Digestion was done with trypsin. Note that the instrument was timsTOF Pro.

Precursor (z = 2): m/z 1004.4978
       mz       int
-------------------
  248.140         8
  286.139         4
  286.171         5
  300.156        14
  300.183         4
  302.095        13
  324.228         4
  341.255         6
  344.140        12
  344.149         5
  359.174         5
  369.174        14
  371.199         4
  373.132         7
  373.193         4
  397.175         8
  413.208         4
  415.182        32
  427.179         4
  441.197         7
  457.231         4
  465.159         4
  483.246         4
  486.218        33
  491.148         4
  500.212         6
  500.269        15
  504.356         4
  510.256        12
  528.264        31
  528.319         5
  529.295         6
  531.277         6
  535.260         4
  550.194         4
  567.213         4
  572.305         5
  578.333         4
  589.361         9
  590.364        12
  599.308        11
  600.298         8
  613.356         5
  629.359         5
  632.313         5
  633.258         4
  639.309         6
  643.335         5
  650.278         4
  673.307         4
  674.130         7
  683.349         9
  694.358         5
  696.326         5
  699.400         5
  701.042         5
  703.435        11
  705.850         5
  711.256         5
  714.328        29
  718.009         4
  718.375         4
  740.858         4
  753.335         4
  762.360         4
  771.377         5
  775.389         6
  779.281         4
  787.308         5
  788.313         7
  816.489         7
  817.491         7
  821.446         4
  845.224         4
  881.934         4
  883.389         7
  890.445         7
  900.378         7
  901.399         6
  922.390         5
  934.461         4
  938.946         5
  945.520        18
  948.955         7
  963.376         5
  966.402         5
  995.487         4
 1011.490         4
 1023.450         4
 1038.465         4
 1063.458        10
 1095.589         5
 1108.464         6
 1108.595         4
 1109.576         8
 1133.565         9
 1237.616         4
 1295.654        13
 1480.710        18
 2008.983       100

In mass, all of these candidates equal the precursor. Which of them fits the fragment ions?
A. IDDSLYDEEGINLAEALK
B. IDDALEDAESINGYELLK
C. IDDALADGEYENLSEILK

Select C (IDDALADGEYENLSEILK).

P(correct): 99%
Assigned peaks:
| m/z | ion |
|---|---|
| 415.182 | b4 |
| 528.264 | b5 |
| 714.328 | b7 |
| 1480.710 | y13 |
| 945.520 | y8 |
| 500.269 | a5 |
| 300.156 | int DAL |
| 302.095 | int DDA |
| 510.256 | b5-H2O |
| 599.308 | b6 |
| 1063.458 | b10 |
| 589.361 | y5 |
| 397.175 | b4-H2O |
| 373.132 | int ADGE |
| 817.491 | y7 iso1 |
| 890.445 | y16(2+) |
| 900.378 | b9 |
| 816.489 | y7 |
| 639.309 | y11-NH3(2+) |
| 344.149 | b3 |
| 938.946 | y17-H2O(2+) |
| 696.326 | b7-H2O |
| 753.335 | b8-H2O |
| 995.487 | prec-H2O(2+) |
| 1108.595 | y9 |
| 465.159 | int DGEY |
| 740.858 | y13(2+) |
| 1237.616 | y10 |
| 881.934 | y16-NH3(2+) |